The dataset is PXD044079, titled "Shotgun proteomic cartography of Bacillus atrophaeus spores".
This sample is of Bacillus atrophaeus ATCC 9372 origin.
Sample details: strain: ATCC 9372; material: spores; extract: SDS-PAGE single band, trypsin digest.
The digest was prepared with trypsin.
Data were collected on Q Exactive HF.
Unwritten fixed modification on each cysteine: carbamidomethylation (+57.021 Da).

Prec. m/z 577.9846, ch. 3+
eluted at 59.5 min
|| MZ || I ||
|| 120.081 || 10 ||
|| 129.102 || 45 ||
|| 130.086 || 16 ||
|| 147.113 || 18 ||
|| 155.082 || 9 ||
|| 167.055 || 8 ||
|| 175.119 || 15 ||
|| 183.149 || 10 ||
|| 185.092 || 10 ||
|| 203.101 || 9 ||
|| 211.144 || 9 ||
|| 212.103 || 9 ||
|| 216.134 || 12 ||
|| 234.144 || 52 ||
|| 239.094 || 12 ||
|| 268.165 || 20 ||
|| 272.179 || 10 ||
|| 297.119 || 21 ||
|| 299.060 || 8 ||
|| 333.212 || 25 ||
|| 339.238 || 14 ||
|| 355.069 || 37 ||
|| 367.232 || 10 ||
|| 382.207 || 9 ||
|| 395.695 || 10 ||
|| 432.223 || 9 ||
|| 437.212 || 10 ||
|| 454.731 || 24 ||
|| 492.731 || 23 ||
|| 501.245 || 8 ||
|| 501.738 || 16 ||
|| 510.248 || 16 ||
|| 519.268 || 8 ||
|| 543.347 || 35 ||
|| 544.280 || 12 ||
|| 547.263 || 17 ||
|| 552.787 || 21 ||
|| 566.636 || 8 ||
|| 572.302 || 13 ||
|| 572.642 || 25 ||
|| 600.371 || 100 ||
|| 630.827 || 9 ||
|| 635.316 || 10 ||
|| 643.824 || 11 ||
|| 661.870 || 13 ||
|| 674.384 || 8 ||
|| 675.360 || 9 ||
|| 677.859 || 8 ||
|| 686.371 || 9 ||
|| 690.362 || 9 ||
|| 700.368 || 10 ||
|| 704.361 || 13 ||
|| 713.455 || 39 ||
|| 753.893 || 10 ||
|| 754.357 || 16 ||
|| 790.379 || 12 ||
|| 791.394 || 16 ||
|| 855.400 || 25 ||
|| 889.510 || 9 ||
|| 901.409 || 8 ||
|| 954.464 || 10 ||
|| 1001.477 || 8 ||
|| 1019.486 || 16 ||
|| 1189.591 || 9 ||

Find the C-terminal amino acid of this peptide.
Lysine (K).

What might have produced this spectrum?
[Gln->pyro-Glu]-QGAGLHKDTQIGPLVSK [0.99]

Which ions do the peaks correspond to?
y1-H2O 129.102; y1-NH3 130.086; y1 147.113; internal GP 155.082; internal PL-CO 183.149; internal PL 211.144; a3 212.103; y2-H2O 216.134; y2 234.144; internal IGP 268.165; y5^2+ 272.179; b4 297.119; y3 333.212; internal GPLV 367.232; b8^2+ 395.695; b9-H2O^2+ 437.212; b10-H2O^2+ 501.245; b10-NH3^2+ 501.738; b10^2+ 510.248; a6 519.268; y5 543.347; b6 547.263; prec-NH3^3+ 572.302; y6 600.371; b13-NH3^2+ 635.316; b13^2+ 643.824; y12^2+ 661.870; b7 675.360; b14^2+ 700.368; y7 713.455; b8 790.379; b10-H2O 1001.477; b10 1019.486; b12 1189.591

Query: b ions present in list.
b4, b6, b7, b8, b10, b12, b13 and b14.